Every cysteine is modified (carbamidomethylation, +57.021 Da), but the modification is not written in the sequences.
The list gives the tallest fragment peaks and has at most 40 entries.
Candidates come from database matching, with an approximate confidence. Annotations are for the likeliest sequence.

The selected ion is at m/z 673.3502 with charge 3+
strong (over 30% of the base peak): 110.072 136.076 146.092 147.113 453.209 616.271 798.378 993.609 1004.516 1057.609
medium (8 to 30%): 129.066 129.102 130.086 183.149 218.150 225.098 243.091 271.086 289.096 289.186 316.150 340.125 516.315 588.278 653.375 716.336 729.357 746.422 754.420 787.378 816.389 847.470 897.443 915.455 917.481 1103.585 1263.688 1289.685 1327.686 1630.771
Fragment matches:
ion	m/z
y1 +K	147.113
y2 +A	218.150
y3 +A	289.186
y5 +QV	516.315
y6 +H	653.375
y7 +T	754.420
y8 +Y	917.481
y9 +S	1004.516
y10 +V	1103.585
y12 +SV	1289.685
b2 +HS	225.098
b3 +D	340.125
b4 +I	453.209
b5 +Y	616.271
b6 +I	729.357
b7 +S	816.389
b8 +V	915.455
y1-H2O	129.102
y1-NH3	130.086
b7-H2O	798.378
b8-H2O	897.443
a5	588.278
int SDI	316.150
imm H	110.072
imm Y	136.076
Possible peptides: {"HSDIYISVVSYTHQVAAK": "near certain"}
Modified residues: none; Calculated mass: 2017.0269 Da; Bonds covered: 15 of 17; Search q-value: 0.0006; Protein match: Rab GDP dissociation inhibitor (LOC118263272, A0A2H1WXM1); Residues whose order the peaks leave open: H1-S2, Q14-V15

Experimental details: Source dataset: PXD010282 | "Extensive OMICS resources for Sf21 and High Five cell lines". The study covers Spodoptera frugiperda and Trichoplusia ni. Conditions of this sample: strain: Sf21; material: cells; extract: tryptic peptides, high pH reversed-phase prefractionated; method: MaxQuant Andromeda peak list, HCD FTMS. Proteins were proteolysed with trypsin. Processing: isotope clusters collapsed and converted to charge 1; other peaks left as measured.